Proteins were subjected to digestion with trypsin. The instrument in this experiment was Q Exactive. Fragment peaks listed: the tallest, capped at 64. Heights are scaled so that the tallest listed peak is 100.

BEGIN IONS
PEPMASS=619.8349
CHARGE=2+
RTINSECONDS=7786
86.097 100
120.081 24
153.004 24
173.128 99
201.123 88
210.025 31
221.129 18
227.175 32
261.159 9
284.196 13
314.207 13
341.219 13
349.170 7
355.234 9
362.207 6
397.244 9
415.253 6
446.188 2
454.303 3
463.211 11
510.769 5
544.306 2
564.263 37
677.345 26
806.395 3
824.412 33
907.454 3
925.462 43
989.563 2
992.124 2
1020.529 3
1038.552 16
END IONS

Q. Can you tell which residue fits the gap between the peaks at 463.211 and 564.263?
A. The spacing of 101.052 matches threonine (T), whose residue mass is 101.048.

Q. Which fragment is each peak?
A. 349.170 (y3 +DSK) | 463.211 (y4 +N) | 564.263 (y5 +T) | 677.345 (y6 +L) | 824.412 (y7 +F) | 925.462 (y8 +T) | 1038.552 (y9 +L) | 201.123 (b2 +SL) | 314.207 (b3 +L) | 415.253 (b4 +T) | 446.188 (y4-NH3) | 806.395 (y7-H2O) | 907.454 (y8-H2O) | 1020.529 (y9-H2O) | 510.769 (y9-H2O++) | 397.244 (b4-H2O) | 544.306 (b5-H2O) | 173.128 (a2) | 227.175 (internal LL) | 261.159 (internal FL) | 362.207 (internal LTF) | 86.097 (immonium L/I) | 120.081 (immonium F)

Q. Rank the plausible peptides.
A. SLLTFLTNDSK
Confidence: 99%
Alternatives: none

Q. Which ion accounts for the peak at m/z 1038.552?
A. You are looking at y9 at m/z 1038.552, which corresponds to the last 9 residues (LTFLTNDSK), charge 1+.

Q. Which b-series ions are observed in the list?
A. b2, b3 and b4.

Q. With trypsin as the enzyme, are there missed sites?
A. No.

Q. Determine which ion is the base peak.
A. m/z 86.097 is assigned as immonium L/I, that is, the immonium ion of leucine or isoleucine.